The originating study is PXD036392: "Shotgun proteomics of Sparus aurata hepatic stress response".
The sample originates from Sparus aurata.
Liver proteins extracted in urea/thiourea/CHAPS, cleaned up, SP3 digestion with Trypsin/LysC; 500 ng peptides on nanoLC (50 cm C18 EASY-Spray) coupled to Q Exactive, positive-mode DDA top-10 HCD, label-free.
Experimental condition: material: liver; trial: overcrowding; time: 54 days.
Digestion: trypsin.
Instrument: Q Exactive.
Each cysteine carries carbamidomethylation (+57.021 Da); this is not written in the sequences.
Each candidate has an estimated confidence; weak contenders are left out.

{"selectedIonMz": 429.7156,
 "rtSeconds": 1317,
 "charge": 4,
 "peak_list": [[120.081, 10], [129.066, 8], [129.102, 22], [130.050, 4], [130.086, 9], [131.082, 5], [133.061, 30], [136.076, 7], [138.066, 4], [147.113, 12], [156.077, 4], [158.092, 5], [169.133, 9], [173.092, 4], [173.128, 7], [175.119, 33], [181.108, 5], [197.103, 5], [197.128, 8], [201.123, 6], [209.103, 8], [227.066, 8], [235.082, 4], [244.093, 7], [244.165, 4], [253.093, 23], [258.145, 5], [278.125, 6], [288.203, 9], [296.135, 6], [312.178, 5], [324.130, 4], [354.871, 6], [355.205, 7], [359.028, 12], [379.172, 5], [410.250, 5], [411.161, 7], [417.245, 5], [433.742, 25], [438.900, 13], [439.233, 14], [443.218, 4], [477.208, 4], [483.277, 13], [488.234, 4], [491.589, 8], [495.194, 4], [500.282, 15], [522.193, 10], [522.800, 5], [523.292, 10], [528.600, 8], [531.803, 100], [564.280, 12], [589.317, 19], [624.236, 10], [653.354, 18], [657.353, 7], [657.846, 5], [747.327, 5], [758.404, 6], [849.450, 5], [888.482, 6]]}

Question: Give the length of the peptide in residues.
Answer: A total of 15 residues.

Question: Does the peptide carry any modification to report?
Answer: No, none.

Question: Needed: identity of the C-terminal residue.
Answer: R, arginine.

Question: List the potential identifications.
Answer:
* DQSAHDPVGRPIMHR: 0.99

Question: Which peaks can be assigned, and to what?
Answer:
mz,ion
531.803,y9 2+
175.119,y1
433.742,y7 2+
253.093,int. HD
589.317,y10 2+
653.354,y5
439.233,y11 3+ isotope
483.277,y8 2+
438.900,y11 3+
522.193,b5-NH3
523.292,y9-NH3 2+
169.133,int. PV-CO
227.066,b2-NH3
197.128,int. PV
491.589,y13 3+
209.103,int. AH
355.205,y9 3+ isotope
244.093,b2
411.161,int. SAHD
296.135,int. SAH
354.871,y9 3+
278.125,int. SAH-H2O
849.450,y7-NH3
657.846,y11 2+
181.108,int. AH-CO
312.178,y2
410.250,int. PVGR
158.092,y1-NH3
324.130,int. AHD
443.218,y3

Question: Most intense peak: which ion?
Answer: Ion y9 2+ is the peak at m/z 531.803: the last 9 residues (PVGRPIMHR), charge 2+.

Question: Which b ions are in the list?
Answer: b2.